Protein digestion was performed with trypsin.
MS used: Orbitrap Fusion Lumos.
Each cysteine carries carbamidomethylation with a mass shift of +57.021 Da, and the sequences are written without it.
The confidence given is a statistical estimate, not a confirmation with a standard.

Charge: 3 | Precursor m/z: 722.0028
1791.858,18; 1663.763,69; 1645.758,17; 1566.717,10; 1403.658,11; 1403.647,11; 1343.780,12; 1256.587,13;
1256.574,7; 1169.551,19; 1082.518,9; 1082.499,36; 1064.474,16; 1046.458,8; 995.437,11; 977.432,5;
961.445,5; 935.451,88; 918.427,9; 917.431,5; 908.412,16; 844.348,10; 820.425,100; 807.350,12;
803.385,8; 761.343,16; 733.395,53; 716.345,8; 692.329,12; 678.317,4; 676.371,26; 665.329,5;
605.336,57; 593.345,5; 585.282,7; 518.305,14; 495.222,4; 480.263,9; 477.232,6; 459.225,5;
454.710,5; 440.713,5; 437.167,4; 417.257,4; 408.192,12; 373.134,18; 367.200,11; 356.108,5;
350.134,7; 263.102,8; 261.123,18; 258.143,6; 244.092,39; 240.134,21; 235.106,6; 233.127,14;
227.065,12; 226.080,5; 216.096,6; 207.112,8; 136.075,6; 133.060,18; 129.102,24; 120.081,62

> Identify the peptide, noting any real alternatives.
DQEKPYFSSFDSGASTNRK
Certainty: near certain
Runners-up: none found

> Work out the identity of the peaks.
120.081 imm F, 129.102 y1-H2O, 136.075 imm Y, 207.112 int FS-CO, 216.096 a2, 226.080 b2-H2O, 227.065 b2-NH3, 233.127 int PY-CO, 235.106 int FS, 240.134 int EK-H2O, 244.092 b2, 258.143 int EK, 261.123 int PY, 263.102 int FD, 350.134 int SFD, 356.108 b3-NH3, 367.200 y7++, 373.134 b3, 408.192 int PYF, 417.257 y3, 437.167 int SSFD, 454.710 b7++, 459.225 y9-H2O++, 495.222 int PYFS, 518.305 y4, 585.282 y11++, 605.336 y5, 676.371 y6, 733.395 y7, 761.343 b6, 820.425 y8, 908.412 b7, 917.431 y9-H2O, 918.427 y9-NH3, 935.451 y9, 977.432 b8-H2O, 995.437 b8, 1064.474 b9-H2O, 1082.499 parent++, 1082.518 y10, 1169.551 y11, 1256.587 y12, 1403.658 y13, 1566.717 y14, 1645.758 y15-H2O, 1663.763 y15, 1791.858 y16

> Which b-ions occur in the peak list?
b2, b3, b6, b7 and b8.